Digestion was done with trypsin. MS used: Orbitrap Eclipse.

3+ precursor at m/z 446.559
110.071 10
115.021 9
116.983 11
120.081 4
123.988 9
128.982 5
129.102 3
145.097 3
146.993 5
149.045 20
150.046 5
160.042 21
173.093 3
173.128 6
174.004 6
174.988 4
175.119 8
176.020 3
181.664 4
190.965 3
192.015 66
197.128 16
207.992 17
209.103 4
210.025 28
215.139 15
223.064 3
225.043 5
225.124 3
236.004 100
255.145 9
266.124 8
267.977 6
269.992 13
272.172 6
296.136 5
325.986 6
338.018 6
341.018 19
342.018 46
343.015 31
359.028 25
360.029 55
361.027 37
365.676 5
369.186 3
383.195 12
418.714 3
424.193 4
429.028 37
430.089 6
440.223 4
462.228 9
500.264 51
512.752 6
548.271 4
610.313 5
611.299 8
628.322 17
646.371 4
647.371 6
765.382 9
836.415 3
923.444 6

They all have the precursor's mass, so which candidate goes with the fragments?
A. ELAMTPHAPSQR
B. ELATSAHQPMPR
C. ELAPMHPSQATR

ELATSAHQPMPR, labeled B. The b and y ion matches total 3 for A, 12 for B and 3 for C.

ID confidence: very strong, 99%
Assignments: y1 = 175.119, y2 = 272.172, y4 = 500.264, y5 = 628.322, y6 = 765.382, y6²⁺ = 383.195, y7 = 836.415, y7²⁺ = 418.714, y8 = 923.444, y8²⁺ = 462.228, y9²⁺ = 512.752, y10²⁺ = 548.271, y2-NH3 = 255.145, y5-NH3 = 611.299, b2-H2O = 225.124, a2 = 215.139, int. SAH = 296.136, int. SAHQ = 424.193, H immonium = 110.071